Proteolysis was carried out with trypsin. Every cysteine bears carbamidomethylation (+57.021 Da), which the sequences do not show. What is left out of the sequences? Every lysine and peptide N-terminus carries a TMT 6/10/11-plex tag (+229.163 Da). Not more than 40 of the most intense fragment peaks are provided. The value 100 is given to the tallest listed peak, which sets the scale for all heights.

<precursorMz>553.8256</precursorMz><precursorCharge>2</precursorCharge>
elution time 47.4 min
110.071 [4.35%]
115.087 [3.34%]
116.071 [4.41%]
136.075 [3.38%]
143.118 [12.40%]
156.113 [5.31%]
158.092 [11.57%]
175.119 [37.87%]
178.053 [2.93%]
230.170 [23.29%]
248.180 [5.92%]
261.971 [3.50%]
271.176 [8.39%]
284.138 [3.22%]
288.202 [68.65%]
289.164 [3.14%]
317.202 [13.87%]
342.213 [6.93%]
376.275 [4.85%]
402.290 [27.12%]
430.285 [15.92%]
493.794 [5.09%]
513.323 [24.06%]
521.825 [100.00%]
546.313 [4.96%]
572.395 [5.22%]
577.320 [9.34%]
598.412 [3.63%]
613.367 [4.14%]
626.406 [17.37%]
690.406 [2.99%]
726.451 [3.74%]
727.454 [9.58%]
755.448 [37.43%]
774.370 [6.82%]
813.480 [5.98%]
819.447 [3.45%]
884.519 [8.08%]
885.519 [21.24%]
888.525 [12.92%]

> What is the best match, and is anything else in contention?
1. SIM[Oxidation]IEIR (confidence 99%)

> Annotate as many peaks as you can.
precursor-CH4SO^2+ (521.825) | y2 (288.202) | y1 (175.119) | b5-CH4SO (755.448) | a2 (402.290) | b3-CH4SO (513.323) | cleaved tag (230.170) | b4-CH4SO (626.406) | b2 (430.285) | b1 (317.202) | y1-NH3 (158.092) | b3 (577.320) | y2-NH3 (271.176) | y5-CH4SO (613.367) | y6-CH4SO (726.451) | b5 (819.447) | b4 (690.406)

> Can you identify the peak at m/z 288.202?
At m/z 288.202 the ion is y2, which denotes the last 2 residues (IR), charge 1+.